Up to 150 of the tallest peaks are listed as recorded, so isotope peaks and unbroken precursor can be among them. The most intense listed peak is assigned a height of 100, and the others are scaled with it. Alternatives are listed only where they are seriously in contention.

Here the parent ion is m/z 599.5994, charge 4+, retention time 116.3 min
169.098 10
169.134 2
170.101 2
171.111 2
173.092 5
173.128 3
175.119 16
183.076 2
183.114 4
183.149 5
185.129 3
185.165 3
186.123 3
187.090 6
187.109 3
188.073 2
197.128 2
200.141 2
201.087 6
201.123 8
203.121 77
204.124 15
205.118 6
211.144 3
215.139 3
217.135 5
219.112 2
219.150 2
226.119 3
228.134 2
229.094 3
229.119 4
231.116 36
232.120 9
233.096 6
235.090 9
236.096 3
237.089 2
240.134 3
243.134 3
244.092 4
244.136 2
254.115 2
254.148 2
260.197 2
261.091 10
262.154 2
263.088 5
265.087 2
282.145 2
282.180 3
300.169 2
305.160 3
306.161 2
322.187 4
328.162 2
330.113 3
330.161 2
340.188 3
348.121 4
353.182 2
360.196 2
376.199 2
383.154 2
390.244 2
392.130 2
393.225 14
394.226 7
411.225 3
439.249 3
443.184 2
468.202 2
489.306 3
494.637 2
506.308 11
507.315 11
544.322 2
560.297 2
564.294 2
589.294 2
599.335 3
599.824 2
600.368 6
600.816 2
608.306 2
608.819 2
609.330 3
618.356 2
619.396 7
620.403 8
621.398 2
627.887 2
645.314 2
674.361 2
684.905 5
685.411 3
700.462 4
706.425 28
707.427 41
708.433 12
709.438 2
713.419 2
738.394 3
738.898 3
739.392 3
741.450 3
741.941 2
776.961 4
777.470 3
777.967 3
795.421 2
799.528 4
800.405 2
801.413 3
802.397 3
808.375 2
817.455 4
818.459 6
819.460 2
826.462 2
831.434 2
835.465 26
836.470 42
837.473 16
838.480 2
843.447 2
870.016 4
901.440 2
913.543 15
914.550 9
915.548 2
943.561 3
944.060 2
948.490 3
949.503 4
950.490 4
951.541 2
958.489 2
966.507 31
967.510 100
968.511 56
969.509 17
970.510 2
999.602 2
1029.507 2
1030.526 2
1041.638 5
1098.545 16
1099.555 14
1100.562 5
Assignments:
175.119  y1
262.154  y2
390.244  y3
489.306  y4
618.356  y5
913.543  y8
1041.638  y9
627.887  y11++
684.905  y12++
741.450  y13++
494.637  y13+++
776.961  y14++
870.016  y16++
943.561  y17++
169.098  b2
282.180  b3
411.225  b4
843.447  b8
170.101  b2 13C
685.411  y12++ 13C
777.470  y14++ 13C
777.967  y14++ 13C2
914.550  y8 13C
915.548  y8 13C2
944.060  y17++ 13C
Candidates, best first:
  APIEVFSVAINNVKPVVEVKSR [fairly high]
Modifications: none
Molecular formula: C109H183N29O31
Calculated monoisotopic mass: 2394.3635 Da
Backbone bonds with an ion: 16 of 21
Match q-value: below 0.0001
Protein's organism: Cupriavidus metallidurans
Residues the ladder does not order: A1-P2, S7-V8, N12-V13, P15-V17
Likely co-fragmented peptide: VMMESLLAFR [z=2] - b2 231.116, y2 322.187, y3 393.225, y4 506.308, y5 619.396, y6 706.425, y7 835.465, y8 966.507

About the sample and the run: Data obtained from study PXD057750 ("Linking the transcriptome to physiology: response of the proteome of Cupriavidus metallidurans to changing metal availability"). Species of origin: Cupriavidus metallidurans CH34. Cupriavidus metallidurans CH34 and its plasmid-free derivative AE104 were challenged with a toxic metal mix or starved of metals with EDTA and compared with untreated controls. Label-free bottom-up proteomics measured the proteome changes after 3 hours (1.5 cell duplications), in soluble and membrane fractions. The sample: medium: Tris-buffered mineral salt medium with sodium gluconate. Peptides were generated by digestion with trypsin. The instrument in this experiment was Orbitrap Exploris 480; ions were fragmented by HCD.